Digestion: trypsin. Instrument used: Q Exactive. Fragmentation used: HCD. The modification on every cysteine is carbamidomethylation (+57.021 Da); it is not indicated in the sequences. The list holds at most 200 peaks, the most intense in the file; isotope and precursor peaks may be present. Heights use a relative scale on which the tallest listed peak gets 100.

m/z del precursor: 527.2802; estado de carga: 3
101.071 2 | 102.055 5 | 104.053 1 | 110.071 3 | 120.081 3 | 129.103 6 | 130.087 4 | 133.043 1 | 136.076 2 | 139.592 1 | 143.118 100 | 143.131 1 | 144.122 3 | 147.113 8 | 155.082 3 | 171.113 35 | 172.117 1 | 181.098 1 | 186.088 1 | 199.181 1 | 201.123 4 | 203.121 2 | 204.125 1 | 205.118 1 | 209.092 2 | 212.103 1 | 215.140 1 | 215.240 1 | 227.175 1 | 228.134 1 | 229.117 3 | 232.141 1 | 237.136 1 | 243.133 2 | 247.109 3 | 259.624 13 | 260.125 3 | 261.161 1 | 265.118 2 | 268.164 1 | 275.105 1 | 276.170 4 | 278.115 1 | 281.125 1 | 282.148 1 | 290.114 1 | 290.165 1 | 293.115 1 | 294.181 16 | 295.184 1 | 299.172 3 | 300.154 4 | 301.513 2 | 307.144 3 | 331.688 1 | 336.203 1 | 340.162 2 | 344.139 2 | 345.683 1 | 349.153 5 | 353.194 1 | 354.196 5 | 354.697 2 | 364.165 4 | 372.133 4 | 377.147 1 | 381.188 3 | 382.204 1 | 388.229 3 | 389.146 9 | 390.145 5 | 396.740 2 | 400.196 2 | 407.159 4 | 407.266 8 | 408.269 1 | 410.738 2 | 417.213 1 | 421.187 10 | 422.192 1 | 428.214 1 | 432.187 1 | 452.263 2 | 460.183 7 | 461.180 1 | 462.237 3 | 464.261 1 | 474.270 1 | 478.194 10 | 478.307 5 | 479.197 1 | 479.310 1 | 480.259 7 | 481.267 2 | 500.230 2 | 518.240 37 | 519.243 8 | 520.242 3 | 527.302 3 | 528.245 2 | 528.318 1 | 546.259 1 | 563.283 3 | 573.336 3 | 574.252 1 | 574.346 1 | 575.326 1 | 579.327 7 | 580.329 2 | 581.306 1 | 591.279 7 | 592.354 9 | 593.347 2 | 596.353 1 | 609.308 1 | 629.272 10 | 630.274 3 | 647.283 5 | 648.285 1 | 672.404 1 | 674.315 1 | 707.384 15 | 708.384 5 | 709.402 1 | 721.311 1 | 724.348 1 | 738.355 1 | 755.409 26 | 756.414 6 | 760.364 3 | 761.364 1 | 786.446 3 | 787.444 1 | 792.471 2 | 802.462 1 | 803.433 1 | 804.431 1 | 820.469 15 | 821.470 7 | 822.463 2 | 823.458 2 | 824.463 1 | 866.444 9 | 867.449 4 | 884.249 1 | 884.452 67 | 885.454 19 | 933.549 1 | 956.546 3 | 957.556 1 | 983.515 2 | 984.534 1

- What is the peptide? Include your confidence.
  #1 GSVHVVQLLEPGGCK (very high)

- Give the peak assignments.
  147.113 y1, 307.144 y2, 364.165 y3, 421.187 y4, 518.240 y5, 259.624 y5++, 647.283 y6, 760.364 y7, 381.188 b4, 480.259 b5, 579.327 b6, 290.165 b6++, 707.384 b7, 354.196 b7++, 820.469 b8, 410.738 b8++, 933.549 b9, 129.103 y1-H2O, 130.087 y1-NH3, 290.114 y2-NH3, 629.272 y6-H2O, 345.683 b7-NH3++, 802.462 b8-H2O, 353.194 a4, 452.263 a5, 792.471 a8, 212.103 internal PGG, 336.203 internal VHV, 372.133 internal PGGC, 464.261 internal HVVQ, 101.071 Imm-Q, 102.055 Imm-E, 110.071 Imm-H, 133.043 Imm-C(cam), 260.125 y5++ M+1, 354.697 b7++ M+1, 422.192 y4 M+1, 519.243 y5 M+1, 520.242 y5 M+2, 580.329 b6 M+1, 630.274 y6-H2O M+1, 648.285 y6 M+1, 708.384 b7 M+1, 761.364 y7 M+1, 821.470 b8 M+1

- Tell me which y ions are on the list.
  y1, y2, y3, y4, y5, y6 and y7.

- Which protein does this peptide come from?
  UTP4 small subunit processome component (UTP4, A0A8V0XWI9, Gallus gallus), residues 453 to 467.

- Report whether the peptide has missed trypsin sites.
  Missed cleavages: none.